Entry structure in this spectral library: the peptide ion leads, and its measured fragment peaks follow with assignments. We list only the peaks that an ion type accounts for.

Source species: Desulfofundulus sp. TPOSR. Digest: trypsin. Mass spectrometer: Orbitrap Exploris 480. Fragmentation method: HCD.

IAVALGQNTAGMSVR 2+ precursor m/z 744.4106
101.071   7 imm Q
143.118   5 internal AV-CO
157.134   14 a2+
171.113   10 internal AV
175.120   8 y1+
185.129   48 b2+
186.088   3 internal GQ
242.151   18 internal AVA
284.198   40 b3+
299.173   5 internal LGQ
327.241   10 a4+
355.235   34 b4+
361.221   8 y3+
440.326   5 a5+
468.323   4 b5+
492.259   5 y4+
502.239   3 y10-NH3++
549.283   15 y5+
558.778   4 y11-NH3++
567.295   6 y11++
602.809   3 y12++
603.310   3 y12++ isotope
620.320   14 y6+
721.366   15 y7+
735.897   3 p-NH3++
818.386   3 y8-NH3+
835.411   26 y8+
963.473   17 y9+
1003.465   12 y10-NH3+
1020.493   100 y10+
1116.558   3 y11-NH3+
1133.579   37 y11+
1187.587   3 y12-NH3+
1204.617   30 y12+
1303.682   6 y13+
1304.688   7 y13+ isotope
Probability correct: 99%

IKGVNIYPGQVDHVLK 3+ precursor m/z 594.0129
101.072   6 imm Q
101.108   4 imm K
129.103   100 y1-H2O+
136.076   97 imm Y
147.113   10 y1+
200.140   8 internal NI-CO
214.120   5 internal VN
228.135   7 internal NI
242.188   5 b2+
260.198   6 y2+
271.141   17 internal GVN
283.141   5 internal PGQ
299.211   8 b3+
384.225   15 internal GVNI
488.270   5 y9-NH3++
495.295   7 b5-NH3+
496.327   13 y4+
496.782   48 y9++
512.321   20 b5+
556.314   5 y15+++
578.312   9 y10++
597.410   7 a6+
608.380   7 b6-NH3+
611.350   12 y5+
625.406   55 b6+
710.426   14 y6+
788.470   19 b7+
821.457   4 y7-NH3+
838.482   6 y7+
895.508   18 y8+
974.542   4 y9-H2O+
975.536   6 y9-NH3+
992.556   93 y9+
1070.605   4 b10+
1155.625   10 y10+
Probability correct: 99%